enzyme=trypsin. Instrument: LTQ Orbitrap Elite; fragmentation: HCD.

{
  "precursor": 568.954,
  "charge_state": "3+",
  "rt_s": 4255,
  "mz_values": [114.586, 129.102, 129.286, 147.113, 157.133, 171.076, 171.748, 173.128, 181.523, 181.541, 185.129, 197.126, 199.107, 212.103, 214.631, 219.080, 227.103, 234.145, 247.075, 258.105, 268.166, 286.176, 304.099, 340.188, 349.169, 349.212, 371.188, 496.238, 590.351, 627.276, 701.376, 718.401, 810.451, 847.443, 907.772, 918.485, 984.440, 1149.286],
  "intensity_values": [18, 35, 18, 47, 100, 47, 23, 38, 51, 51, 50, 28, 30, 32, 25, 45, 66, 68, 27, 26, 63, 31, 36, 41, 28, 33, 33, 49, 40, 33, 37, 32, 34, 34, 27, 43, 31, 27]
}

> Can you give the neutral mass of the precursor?
Subtract 1.00728 from the m/z and multiply the result by 3: 1703.840 Da.

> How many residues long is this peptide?
15 residues long.

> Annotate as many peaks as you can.
y1 +K: 147.11
y3 +TT: 349.21
y5 +LQ: 590.35
y6 +Q: 718.40
y7 +E: 847.44
y8 +A: 918.49
y12^2+: 701.38
b2 +DM: 247.08
b3 +G: 304.10
y1-18: 129.10
a2: 219.08

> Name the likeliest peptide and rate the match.
DMGLQELAEQLQTTK
Certainty: secure

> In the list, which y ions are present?
y1, y3, y5, y6, y7, y8 and y12.

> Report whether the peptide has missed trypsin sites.
The peptide contains none.

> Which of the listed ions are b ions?
b2 and b3.